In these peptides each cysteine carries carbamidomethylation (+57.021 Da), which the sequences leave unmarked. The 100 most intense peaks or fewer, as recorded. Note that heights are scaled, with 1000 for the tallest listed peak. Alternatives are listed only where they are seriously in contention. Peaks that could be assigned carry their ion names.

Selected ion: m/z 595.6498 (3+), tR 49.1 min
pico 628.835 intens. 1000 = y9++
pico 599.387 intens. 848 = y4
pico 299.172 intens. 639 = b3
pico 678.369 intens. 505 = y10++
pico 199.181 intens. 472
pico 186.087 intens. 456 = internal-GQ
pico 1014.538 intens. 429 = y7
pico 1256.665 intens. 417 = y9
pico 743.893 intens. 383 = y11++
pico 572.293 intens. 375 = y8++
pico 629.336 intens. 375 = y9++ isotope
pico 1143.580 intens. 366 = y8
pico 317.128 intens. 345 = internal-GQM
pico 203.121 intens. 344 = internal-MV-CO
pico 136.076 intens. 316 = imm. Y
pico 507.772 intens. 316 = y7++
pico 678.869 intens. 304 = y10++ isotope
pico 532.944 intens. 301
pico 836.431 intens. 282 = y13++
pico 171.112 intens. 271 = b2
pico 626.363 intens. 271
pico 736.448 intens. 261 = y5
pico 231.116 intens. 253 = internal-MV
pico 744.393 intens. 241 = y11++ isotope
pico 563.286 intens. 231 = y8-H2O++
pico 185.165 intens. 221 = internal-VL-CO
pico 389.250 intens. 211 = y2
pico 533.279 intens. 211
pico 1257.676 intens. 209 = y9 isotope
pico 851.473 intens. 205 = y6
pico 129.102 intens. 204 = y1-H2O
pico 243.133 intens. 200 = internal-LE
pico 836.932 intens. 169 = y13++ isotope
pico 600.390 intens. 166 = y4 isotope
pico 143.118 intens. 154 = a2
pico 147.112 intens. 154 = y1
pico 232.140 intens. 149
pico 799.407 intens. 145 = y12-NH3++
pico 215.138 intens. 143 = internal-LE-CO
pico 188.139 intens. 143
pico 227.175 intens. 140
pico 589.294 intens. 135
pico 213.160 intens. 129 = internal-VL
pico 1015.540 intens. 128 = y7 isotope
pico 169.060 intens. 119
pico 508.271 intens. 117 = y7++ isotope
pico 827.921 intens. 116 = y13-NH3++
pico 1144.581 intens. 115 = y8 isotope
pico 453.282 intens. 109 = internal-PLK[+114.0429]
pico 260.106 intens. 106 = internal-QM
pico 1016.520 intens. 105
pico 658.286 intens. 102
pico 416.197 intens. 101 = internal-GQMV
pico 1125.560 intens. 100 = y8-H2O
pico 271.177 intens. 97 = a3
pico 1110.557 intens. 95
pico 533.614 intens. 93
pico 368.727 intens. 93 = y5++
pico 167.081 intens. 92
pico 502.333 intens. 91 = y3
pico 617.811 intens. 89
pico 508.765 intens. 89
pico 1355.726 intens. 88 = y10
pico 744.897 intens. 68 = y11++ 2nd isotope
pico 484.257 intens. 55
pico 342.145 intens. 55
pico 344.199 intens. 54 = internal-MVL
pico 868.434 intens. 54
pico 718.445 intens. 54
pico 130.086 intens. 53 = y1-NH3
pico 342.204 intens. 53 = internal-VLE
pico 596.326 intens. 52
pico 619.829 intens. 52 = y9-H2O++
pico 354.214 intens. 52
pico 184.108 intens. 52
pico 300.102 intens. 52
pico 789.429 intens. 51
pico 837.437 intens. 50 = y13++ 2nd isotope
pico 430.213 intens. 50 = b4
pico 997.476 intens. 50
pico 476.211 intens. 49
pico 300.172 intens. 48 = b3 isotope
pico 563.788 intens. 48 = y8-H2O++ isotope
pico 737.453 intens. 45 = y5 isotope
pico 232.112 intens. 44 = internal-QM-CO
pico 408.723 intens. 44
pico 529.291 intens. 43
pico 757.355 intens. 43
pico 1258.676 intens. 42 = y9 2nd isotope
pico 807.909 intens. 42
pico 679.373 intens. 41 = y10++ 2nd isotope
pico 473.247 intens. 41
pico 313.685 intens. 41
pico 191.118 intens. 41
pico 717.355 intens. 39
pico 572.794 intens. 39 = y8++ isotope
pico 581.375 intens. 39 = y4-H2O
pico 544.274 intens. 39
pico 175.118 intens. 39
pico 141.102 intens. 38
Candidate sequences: {"LGQMVLEYDHPLK[+114.0429]K": "firm, 99%"}
Mods: a diglycine remnant of ubiquitin on K13
Chemical formula: C80H129N21O23S
Precursor error: -0.9 ppm
Backbone bonds with an ion: 13 of 13
Protein's organism: Mus musculus

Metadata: The sample comes from Mus musculus. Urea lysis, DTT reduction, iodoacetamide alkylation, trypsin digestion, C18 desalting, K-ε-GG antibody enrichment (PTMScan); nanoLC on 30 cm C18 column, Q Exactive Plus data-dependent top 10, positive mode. Sample details: material: macrophages; treatment: interleukin-4; extract: K-ε-GG ubiquitin remnant peptide enrichment. Proteolytic enzyme: trypsin. Fragmented by HCD.